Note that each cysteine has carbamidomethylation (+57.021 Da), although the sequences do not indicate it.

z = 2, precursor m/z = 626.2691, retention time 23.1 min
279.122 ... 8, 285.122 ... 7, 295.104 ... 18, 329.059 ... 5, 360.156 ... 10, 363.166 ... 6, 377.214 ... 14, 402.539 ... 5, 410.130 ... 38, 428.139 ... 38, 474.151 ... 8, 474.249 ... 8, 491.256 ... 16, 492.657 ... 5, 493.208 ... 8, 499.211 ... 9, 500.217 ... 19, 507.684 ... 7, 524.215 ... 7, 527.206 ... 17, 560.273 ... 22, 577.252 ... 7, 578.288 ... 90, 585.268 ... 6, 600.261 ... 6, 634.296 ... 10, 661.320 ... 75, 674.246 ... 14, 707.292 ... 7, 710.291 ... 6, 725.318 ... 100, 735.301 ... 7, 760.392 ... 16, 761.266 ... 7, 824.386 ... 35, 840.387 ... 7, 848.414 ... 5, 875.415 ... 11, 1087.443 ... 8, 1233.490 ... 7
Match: [-17.0265]-QGGSDVM[+15.9949]SNTTR
How sure: 0.90
Modifications: cyclisation to pyroglutamate on the N-terminus and oxidation on M7 | Theoretical neutral mass: 1250.5197 Da | Error: +3.1 ppm | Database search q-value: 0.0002 | Order not shown by the fragments: Q1-D5, T10-R12
Peak annotations: {"y3 +TTR": 377.214, "y4 +N": 491.256, "y5 +S": 578.288, "y6 +M[+15.9949]": 725.318, "y6 2+": 363.166, "y7 +V": 824.386, "b5": 428.139, "b6 +V": 527.206, "b7 +M[+15.9949]": 674.246, "b8 +S": 761.266, "y5-H2O": 560.273, "y6-CH4SO": 661.320, "y7-CH4SO": 760.392, "y8-CH4SO": 875.415, "b4-H2O": 295.104, "b5-H2O": 410.130, "a6": 499.211}

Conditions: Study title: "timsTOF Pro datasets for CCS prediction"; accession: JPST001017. Organism: Escherichia coli. Tryptic digest of Escherichia coli proteins was fractionated by strong cation exchange (SCX) StageTips and measured on a trapped ion mobility instrument. The data serve to test a model that predicts peptide collision cross section (CCS) values. Sample conditions: run type: fraction series; extract: tryptic digest, SCX StageTip fractionation; fraction: SCX fraction 2. The sample was digested using trypsin. The mass spectrometer used for acquisition was timsTOF Pro.